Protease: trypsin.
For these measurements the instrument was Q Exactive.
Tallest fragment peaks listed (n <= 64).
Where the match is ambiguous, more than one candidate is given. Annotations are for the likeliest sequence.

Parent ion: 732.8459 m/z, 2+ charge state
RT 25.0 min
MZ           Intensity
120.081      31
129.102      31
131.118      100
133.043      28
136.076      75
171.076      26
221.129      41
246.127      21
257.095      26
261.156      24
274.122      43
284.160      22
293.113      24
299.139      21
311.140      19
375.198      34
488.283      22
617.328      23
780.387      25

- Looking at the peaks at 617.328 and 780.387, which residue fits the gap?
  The residue matching the gap of 163.059 is tyrosine (Y), residue mass 163.063.

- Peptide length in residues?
  Number of residues: 11.

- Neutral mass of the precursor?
  1463.677 Da. Working: subtract the proton mass 1.00728 from the m/z, then multiply by 2.

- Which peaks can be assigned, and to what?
  120.081	immonium F
129.102	y1-H2O
133.043	immonium C(cam)
136.076	immonium Y
246.127	a2
261.156	y2
274.122	b2
293.113	internal-YE
311.140	internal-FY
375.198	y3
488.283	y4
617.328	y5
780.387	y6

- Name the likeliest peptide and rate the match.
  LC[Carbamidomethyl]TFYYELNNK (very high, 99%)

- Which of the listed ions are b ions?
  b2.

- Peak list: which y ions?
  y2, y3, y4, y5 and y6.

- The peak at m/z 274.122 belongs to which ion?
  At m/z 274.122 the ion is b2, which denotes the first 2 residues (LC), charge 1+.

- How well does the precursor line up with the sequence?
  +1.2 ppm, based on a calculated m/z of 732.8450.